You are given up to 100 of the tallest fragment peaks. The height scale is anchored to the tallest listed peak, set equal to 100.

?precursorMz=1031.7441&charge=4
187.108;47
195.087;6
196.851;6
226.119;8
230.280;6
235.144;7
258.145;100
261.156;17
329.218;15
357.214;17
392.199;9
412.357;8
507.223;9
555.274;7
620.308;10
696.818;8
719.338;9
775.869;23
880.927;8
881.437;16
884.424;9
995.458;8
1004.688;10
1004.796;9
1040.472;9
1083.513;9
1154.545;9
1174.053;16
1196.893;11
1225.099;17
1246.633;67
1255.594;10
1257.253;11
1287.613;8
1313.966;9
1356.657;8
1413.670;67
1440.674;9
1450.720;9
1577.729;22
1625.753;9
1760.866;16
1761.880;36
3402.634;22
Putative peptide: SVAVYSDPDKYSQHVTDADVSVPLHGTTAAQTYLDMNK
Estimated confidence: almost certain, 99%
Molecular formula: C179H275N47O63S; Precursor mass error: -0.2 ppm; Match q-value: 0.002; Protein: Urea amidolyase (DUR1,2, P32528); Neutral mass: 4122.947 Da
Explained peaks: y2 at 261.156, y3 at 392.199, y4 at 507.223, y5 at 620.308, y7 at 884.424, y9 at 1083.513, y10 at 1154.545, y11 at 1255.594, y12 at 1356.657, y13 at 1413.670, y14++ at 775.869, y15+++ at 555.274, y16 at 1760.866, y16++ at 880.927, y22++ at 1174.053, y31 at 3402.634, b2 at 187.108, b3 at 258.145, b4 at 357.214, b13 at 1440.674, b14 at 1577.729, b24++ at 1287.613, y8-NH3 at 995.458, a4 at 329.218, int. HG at 195.087, int. PDKYSQ at 719.338

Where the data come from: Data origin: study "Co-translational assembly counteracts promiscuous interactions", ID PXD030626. The sample under study is from Saccharomyces cerevisiae. Sample conditions: material: affinity pull-down eluate. The peptides come from proteins digested with trypsin. These spectra were measured on Orbitrap Fusion Lumos. Fragment m/z values are singly charged equivalents where a charge could be assigned, and as recorded otherwise.